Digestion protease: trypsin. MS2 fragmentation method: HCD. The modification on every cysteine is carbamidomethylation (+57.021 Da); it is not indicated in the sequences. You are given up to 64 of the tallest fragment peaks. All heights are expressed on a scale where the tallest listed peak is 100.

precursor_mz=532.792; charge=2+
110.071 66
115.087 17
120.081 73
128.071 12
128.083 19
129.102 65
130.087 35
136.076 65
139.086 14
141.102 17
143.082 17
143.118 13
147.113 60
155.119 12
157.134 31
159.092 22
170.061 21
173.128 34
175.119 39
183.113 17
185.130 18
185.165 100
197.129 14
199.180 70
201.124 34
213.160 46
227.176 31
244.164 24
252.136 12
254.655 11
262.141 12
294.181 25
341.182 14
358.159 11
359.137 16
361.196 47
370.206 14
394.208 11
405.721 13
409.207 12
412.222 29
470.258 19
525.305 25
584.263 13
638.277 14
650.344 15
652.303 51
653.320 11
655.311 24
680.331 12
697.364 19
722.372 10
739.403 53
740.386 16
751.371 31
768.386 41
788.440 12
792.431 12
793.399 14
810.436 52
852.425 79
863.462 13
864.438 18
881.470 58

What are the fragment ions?
imm(F) 120.08 | y1-H2O 129.10 | y1-NH3 130.09 | y1 147.11 | imm(W) 159.09 | a2 185.17 | b2 213.16 | y2 294.18 | int. GWD 359.14 | y3 409.21 | y5 652.30 | y6 751.37 | y7 852.43

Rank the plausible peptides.
1. LVTVGWDFK	99%

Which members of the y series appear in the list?
y1, y2, y3, y5, y6 and y7.

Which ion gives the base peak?
The annotation at m/z 185.165 is a2, which stands for the first 2 residues (LV), charge 1+, minus CO.

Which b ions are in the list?
b2.